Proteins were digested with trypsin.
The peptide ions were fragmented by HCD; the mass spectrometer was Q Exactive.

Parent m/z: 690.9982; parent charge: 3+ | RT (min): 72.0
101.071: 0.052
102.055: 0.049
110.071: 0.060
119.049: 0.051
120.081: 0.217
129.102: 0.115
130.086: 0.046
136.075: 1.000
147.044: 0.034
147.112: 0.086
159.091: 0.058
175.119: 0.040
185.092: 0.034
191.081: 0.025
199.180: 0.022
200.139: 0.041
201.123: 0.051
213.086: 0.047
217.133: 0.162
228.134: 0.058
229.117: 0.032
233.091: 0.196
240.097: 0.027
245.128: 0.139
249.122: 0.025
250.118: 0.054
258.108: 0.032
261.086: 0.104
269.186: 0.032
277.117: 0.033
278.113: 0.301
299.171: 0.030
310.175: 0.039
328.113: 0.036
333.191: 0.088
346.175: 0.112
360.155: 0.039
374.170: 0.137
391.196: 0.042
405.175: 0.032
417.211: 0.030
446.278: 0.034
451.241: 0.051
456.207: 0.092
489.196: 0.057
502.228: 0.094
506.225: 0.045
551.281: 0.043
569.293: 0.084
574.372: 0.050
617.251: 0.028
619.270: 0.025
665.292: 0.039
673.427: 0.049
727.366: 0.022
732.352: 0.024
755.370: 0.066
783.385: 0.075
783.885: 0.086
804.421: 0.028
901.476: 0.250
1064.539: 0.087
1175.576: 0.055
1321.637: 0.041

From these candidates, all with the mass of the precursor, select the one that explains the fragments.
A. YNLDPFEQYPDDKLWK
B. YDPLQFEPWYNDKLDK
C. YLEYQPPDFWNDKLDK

A - YNLDPFEQYPDDKLWK. Matches among the b and y ions: 13 for A, 1 for B and 1 for C.

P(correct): 0.99
Fragment assignments: 101.071 is Imm-Q, 102.055 is Imm-E, 120.081 is Imm-F, 129.102 is y1-18, 130.086 is y1-17, 136.075 is Imm-Y, 147.112 is y1, 159.091 is Imm-W, 185.092 is DP-28 internal, 200.139 is NL-28 internal, 201.123 is LD-28 internal, 213.086 is DP internal, 217.133 is PF-28 internal, 228.134 is NL internal, 229.117 is LD internal, 240.097 is EQ-18 internal, 245.128 is PF internal, 249.122 is FE-28 internal, 250.118 is a2, 258.108 is EQ internal, 261.086 is b2-17, 277.117 is FE internal, 278.113 is b2, 328.113 is PDD internal, 333.191 is y2, 360.155 is DPF internal, 374.170 is b3-17, 391.196 is b3, 405.175 is FEQ internal, 446.278 is y3, 451.241 is y7(2+), 456.207 is PDDK internal, 489.196 is b4-17, 502.228 is PFEQ internal, 506.225 is b4, 569.293 is PDDKL internal, 574.372 is y4, 665.292 is PFEQY internal, 755.370 is PDDKLW internal, 783.385 is y12(2+), 783.885 is y12(2+) M+1, 804.421 is y6, 901.476 is y7, 1064.539 is y8, 1175.576 is y9-17, 1321.637 is y10